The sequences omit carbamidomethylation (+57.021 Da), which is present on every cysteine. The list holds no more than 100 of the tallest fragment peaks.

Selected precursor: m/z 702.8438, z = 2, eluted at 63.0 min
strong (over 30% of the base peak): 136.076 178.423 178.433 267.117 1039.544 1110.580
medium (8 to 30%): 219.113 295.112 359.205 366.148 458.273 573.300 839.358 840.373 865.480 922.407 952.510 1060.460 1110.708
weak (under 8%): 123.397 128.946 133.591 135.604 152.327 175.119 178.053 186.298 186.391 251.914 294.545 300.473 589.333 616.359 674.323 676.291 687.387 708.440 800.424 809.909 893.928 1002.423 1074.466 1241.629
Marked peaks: 175.119 -> y(1), 589.333 -> y(5), 865.480 -> y(7), 952.510 -> y(8), 1039.544 -> y(9), 1110.580 -> y(10), 1241.629 -> y(11), 295.112 -> b(2), 366.148 -> b(3), 267.117 -> a(2), 136.076 -> immonium Y
Suggested sequence: YMASSYLTLT[Formyl]AR [tentative]; alternatively YMASSYLT[Formyl]LTAR [tentative]
These differ only in where the modification sits.

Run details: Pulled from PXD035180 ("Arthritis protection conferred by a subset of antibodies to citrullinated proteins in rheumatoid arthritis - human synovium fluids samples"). Sample source (organism): Homo sapiens. Synovial fluid from rheumatoid arthritis patients was subjected to immunoprecipitation with monoclonal anti-citrullinated protein antibodies (E4, L2, and the non-citrulline-binding mutant E4m) to identify captured proteins. Sample details: material: synovial fluid, immunoprecipitated; clinical group: rheumatoid arthritis. For digestion, trypsin was used. Instrument = Orbitrap Fusion Lumos; fragmentation = HCD.